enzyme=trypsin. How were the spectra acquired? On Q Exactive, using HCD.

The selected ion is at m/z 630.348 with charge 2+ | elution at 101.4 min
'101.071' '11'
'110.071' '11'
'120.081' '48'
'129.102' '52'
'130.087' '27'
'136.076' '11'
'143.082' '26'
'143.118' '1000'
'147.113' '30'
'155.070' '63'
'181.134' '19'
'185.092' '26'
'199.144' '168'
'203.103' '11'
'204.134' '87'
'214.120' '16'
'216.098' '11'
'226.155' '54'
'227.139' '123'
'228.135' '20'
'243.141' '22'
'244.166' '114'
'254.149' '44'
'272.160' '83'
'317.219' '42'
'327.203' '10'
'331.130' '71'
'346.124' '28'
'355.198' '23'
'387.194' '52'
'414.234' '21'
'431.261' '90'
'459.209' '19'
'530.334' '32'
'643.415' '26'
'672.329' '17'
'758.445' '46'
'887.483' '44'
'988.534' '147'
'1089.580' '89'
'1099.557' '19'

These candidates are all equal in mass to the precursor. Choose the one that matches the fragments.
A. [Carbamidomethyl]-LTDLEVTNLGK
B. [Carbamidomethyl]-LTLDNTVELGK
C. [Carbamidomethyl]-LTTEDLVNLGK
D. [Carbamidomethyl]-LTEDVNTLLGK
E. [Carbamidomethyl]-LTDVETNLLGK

It's C: [Carbamidomethyl]-LTTEDLVNLGK. Compare the matched b and y ions: 8 for A, 6 for B, 11 for C, 6 for D and 7 for E.

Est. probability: 85%
Marked peaks:
a1	143.12
y9	988.53
a2	244.17
y4	431.26
y10	1089.58
y2	204.13
b2	272.16
y1-H2O	129.10
y7	758.45
b2-H2O	254.15
y8	887.48
y3	317.22
y5	530.33
y1	147.11
internal TED	346.12
y1-NH3	130.09
y6	643.42
internal TT-H2O	185.09
b3-H2O	355.20
y4-NH3	414.23
internal NL	228.14
internal TEDL	459.21
internal VN	214.12
internal TT	203.10
internal LVN	327.20